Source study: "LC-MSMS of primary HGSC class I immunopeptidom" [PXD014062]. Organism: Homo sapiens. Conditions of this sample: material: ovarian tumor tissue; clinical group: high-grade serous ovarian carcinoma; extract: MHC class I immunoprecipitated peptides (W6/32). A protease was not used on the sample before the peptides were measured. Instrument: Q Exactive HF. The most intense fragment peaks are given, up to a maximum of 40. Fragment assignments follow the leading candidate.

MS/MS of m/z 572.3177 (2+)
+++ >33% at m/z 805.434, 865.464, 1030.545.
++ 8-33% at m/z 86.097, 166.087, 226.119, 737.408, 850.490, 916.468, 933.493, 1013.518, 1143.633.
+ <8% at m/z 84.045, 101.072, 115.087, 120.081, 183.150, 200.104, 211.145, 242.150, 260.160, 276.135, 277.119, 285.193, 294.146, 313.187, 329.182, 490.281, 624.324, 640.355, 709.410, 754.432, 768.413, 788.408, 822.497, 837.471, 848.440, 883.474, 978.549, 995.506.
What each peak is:
166.09  y1 +F
294.15  y2 +Q
805.43  y8
933.49  y9 +Q
1030.55  y10 +P
211.15  b2 +IP
737.41  b8
850.49  b9 +I
978.55  b10 +Q
276.14  y2-18
277.12  y2-17
788.41  y8-17
916.47  y9-17
1013.52  y10-17
183.15  a2
709.41  a8
822.50  a9
1143.63  parent
226.12  int. PQ
242.15  int. IQ
313.19  int. AIQ
84.05  Q-17 immonium
86.10  L/I immonium
101.07  Q immonium
120.08  F immonium
Rank 1: IPQGGRGAIQF (prob. 0.99)
Modified residues: none | Chemical formula: C51H82N16O14 | Error: +1.1 ppm | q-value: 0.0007 | Neutral mass: 1142.621 Da